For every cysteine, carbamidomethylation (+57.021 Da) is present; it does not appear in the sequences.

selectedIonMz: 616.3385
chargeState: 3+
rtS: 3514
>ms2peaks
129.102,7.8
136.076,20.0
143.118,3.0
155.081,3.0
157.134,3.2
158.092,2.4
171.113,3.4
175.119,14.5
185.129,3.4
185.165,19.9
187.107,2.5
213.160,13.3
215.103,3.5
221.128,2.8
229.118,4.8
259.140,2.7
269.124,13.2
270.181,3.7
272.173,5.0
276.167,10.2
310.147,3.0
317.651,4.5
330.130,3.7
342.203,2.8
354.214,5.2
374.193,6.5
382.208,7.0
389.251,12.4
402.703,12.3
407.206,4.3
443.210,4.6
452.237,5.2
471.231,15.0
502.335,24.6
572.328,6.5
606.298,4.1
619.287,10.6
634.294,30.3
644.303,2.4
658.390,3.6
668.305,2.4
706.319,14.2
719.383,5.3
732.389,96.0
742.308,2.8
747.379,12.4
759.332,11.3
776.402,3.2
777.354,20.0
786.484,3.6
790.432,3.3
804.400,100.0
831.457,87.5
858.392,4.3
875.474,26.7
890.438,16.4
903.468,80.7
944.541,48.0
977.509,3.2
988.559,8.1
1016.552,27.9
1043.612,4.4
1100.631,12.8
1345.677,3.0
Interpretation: RDQAYLGVLVDDLITR, 99%
Modified residues: none
Calculated monoisotopic mass: 1845.9949 Da
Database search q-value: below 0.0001
Residues the ladder does not order: R1-A4
Peak identities: 175.119 y1; 276.167 y2; 389.251 y3; 502.335 y4; 732.389 y6; 831.457 y7; 944.541 y8; 1043.612 y9; 1100.631 y10; 471.231 b4; 634.294 b5; 317.651 b5²⁺; 747.379 b6; 374.193 b6²⁺; 804.400 b7; 402.703 b7²⁺; 903.468 b8; 452.237 b8²⁺; 1016.552 b9; 1345.677 b12; 158.092 y1-NH3; 259.140 y2-NH3; 606.298 a5; 719.383 a6; 776.402 a7; 875.474 a8; 988.559 a9; 143.118 internal LG-CO; 171.113 internal LG; 185.165 internal VL-CO; 187.107 internal VD-CO; 213.160 internal VL; 215.103 internal VD; 229.118 internal DL; 270.181 internal LGV; 330.130 internal VDD; 342.203 internal DLI; 443.210 internal LVDD; 136.076 Imm-Y

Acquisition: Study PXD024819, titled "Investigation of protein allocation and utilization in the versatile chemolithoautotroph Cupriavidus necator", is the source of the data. Organism: Cupriavidus necator H16. Bead-beating lysis in urea/TEAB, DTT reduction, chloroacetamide alkylation, Lys-C and trypsin digestion, SPE cleanup; nanoLC C18 (50 cm) 90 min gradient on Q Exactive HF, data-dependent top-8 acquisition, label-free. Conditions of this sample: strain: H16 (DSM 428); genome: GCA_000009285.2; material: whole cells; setting: chemostat steady state; medium: minimal medium, ammonium limitation (fructose carbon source); dilution rate: 0.20 per hour. enzyme=trypsin. MS/MS on Q Exactive HF, fragmentation by HCD.